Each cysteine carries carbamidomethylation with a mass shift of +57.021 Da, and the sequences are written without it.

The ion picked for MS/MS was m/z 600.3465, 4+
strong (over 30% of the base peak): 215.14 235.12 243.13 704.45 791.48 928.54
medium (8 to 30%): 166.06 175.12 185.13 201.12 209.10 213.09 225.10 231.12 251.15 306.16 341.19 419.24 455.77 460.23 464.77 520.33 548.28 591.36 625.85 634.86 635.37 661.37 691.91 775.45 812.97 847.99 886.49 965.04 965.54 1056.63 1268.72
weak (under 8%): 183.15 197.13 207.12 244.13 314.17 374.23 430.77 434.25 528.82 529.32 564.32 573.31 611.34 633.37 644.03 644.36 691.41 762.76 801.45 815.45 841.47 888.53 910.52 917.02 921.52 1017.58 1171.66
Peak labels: 175.12 -> y1; 520.33 -> y4; 591.36 -> y5; 704.45 -> y6; 791.48 -> y7; 928.54 -> y8; 464.77 -> y8 2+; 1056.63 -> y9; 528.82 -> y9 2+; 1171.66 -> y10; 1268.72 -> y11; 634.86 -> y11 2+; 691.41 -> y12 2+; 847.99 -> y15 2+; 611.34 -> y16 3+; 965.04 -> y17 2+; 243.13 -> b2; 775.45 -> b7; 888.53 -> b8; 1017.58 -> b9; 910.52 -> y8-H2O; 455.77 -> y8-H2O 2+; 625.85 -> y11-H2O 2+; 215.14 -> a2; 185.13 -> internal AL; 201.12 -> internal SL; 207.12 -> internal PH-CO; 209.10 -> internal HA; 213.09 -> internal PD; 225.10 -> internal HS; 235.12 -> internal PH; 306.16 -> internal PHA; 314.17 -> internal ALE; 341.19 -> internal PDK; 434.25 -> internal KPHA; 548.28 -> internal PHALE; 661.37 -> internal PHALEL; 691.91 -> y12 2+ 13C; 965.54 -> y17 2+ 13C
Call: LEVKPHALELPDKHSLAFVVR
P(correct): 99%
Mods: none | Share of listed intensity explained: 80% | Cleavages seen: 16 of 20 | Protein match: Ribosomal protein uL30-like (RPL7L1, Q6DKI1) | Location: 81-101 | Taxon: Homo sapiens | Measured neutral mass: 2397.357 Da

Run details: The sample was sourced from Homo sapiens. Proteins were cut into peptides with trypsin. Frag. method: HCD.